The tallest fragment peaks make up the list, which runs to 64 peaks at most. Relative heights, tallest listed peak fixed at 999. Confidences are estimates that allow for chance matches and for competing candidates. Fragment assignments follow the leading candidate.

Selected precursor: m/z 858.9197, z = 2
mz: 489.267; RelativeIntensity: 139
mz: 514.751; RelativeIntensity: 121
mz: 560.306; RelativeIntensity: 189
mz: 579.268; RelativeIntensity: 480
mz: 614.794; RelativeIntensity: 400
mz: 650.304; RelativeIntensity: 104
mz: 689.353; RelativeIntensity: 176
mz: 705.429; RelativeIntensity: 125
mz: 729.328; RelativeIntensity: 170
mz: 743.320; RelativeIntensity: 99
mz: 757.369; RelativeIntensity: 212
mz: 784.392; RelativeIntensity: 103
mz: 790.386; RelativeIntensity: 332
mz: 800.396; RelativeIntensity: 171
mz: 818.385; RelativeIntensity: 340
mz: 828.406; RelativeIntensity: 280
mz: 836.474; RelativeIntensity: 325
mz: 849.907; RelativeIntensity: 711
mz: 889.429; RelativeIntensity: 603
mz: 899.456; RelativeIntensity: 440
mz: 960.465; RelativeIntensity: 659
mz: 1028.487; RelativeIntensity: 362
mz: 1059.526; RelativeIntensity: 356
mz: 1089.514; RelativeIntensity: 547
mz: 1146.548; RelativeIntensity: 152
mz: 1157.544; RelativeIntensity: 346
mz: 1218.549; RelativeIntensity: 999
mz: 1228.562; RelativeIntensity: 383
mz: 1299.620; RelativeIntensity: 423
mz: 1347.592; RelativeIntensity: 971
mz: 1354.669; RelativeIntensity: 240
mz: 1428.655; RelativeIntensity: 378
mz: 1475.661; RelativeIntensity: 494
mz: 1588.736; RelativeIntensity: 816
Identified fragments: y5 = 489.267 | y6 = 560.306 | y7 = 689.353 | y8 = 818.385 | y9 = 889.429 | y10 = 960.465 | y11 = 1089.514 | y12 = 1218.549 | y13 = 1347.592 | y14 = 1475.661 | y15 = 1588.736 | b6 = 757.369 | b7 = 828.406 | b8 = 899.456 | b9 = 1028.487 | b9 2+ = 514.751 | b10 = 1157.544 | b10 2+ = 579.268 | b11 = 1228.562 | b11 2+ = 614.794 | b12 = 1299.620 | b12 2+ = 650.304 | b13 = 1428.655 | y14-H2O 2+ = 729.328 | precursor-H2O 2+ = 849.907
Top candidate: KLQEEEAAEEAAEAAK
Probability correct: 99%
Chemical formula: C71H117N19O30
Monoisotopic mass: 1715.8214 Da
Precursor neutral mass: 1715.825 Da

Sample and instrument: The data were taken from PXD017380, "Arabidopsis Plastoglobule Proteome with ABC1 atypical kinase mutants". The sample was obtained from Arabidopsis thaliana. Sample details: strain: Col-0; time: 2.5 weeks growth; medium: soil, 16 hour photoperiod. The digest was prepared with trypsin. Mass spectrometer used: Q Exactive.